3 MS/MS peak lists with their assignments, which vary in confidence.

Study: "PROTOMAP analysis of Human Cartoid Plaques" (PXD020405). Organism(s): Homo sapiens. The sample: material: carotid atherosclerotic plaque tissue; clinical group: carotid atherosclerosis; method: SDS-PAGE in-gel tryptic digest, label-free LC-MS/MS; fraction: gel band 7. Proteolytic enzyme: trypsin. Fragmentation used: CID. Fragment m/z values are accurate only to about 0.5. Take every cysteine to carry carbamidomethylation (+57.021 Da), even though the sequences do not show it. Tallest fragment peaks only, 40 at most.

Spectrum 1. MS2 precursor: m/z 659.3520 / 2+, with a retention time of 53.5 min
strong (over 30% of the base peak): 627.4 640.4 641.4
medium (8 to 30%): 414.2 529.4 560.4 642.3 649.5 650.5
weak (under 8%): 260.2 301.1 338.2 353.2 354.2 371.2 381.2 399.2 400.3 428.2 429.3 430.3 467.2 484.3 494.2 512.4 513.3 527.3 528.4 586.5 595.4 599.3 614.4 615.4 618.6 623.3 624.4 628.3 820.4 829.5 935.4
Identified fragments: y3-NH3+ 414.2, y9++ or y4-H2O+ 560.4, parent-H2O++ 650.5, y6+ 820.4, y7+ 935.4
Match: VVALDKNFHM(+15.99)K (confidence 0.90)
Share of listed intensity explained: 11%
Cleavages seen: 2 of 10

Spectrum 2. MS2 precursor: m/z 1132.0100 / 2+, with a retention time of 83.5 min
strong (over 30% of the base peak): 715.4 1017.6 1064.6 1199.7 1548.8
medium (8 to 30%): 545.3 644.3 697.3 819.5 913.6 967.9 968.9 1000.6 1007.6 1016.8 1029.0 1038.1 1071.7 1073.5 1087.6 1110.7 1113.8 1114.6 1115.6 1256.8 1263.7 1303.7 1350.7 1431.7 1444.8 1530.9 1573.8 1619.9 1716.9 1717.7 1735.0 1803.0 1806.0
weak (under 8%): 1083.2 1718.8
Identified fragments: b6+ 644.3, b7-H2O+ 697.3, b7+ 715.4, y8+ 819.5, b9+ 913.6, b10+ 1000.6, y10+ 1007.6, y11+ 1064.6, b12+ 1199.7, b13+ 1256.8, y13+ 1263.7, y14+ 1350.7, b15+ 1444.8, y16-H2O+ 1530.9, y16+ 1548.8, b16+ 1573.8, y17+ 1619.9, y18-H2O+ 1716.9, y18-H2O+ isotope 1717.7, y18+ 1735.0, b18+ 1803.0, y19+ 1806.0
Match: SLEQADAPTSQAGGMETQSQGAV (confidence 0.99)
Share of listed intensity explained: 65%
Cleavages seen: 11 of 22

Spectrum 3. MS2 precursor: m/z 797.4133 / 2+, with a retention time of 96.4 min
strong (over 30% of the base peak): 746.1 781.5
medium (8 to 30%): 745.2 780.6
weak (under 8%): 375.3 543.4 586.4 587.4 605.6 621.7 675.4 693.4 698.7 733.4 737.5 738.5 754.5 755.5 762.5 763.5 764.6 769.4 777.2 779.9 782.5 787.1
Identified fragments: no ion series assigned
Match: no confident match